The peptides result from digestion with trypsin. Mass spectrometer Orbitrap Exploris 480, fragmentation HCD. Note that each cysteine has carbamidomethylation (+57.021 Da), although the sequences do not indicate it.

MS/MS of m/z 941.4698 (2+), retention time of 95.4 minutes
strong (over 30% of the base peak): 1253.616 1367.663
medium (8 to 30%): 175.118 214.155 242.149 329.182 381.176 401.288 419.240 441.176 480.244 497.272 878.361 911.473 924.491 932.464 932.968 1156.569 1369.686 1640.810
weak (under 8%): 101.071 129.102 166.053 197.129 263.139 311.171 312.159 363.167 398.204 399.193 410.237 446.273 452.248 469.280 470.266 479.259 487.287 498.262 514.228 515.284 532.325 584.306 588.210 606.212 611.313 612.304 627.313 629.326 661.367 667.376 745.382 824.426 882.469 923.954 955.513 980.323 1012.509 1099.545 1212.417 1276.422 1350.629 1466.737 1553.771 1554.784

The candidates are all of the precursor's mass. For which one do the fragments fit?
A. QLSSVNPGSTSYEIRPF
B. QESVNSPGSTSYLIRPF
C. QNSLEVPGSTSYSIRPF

Answer: A
The counts of b and y ions that match are 20 for A, 4 for B and 4 for C.

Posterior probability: 99%
What each peak is: y11+ = 1253.62, y12+ = 1367.66, prec-NH3++ = 932.97, b2+ = 242.15, a2+ = 214.16, b5-H2O+ = 497.27, y15+ = 1640.81, prec-H2O++ = 932.46, y10+ = 1156.57, y7+ = 911.47, b3+ = 329.18, y3+ = 419.24, y8+ = 1012.51, y13+ = 1466.74, y14+ M+1 = 1554.78, y4+ = 532.33, b6-NH3+ = 612.30, b6+ = 629.33, y6+ = 824.43, b6-H2O+ = 611.31, b4-NH3+ = 399.19, b4-H2O+ = 398.20, b5-NH3+ = 498.26, b3-H2O+ = 311.17, y2+ = 263.14, y14+ = 1553.77, a1+ = 101.07, y9+ = 1099.55, y11++ = 627.31, b13+ = 1350.63, b3-NH3+ = 312.16, b5+ = 515.28, y5+ = 661.37, a5+ = 487.29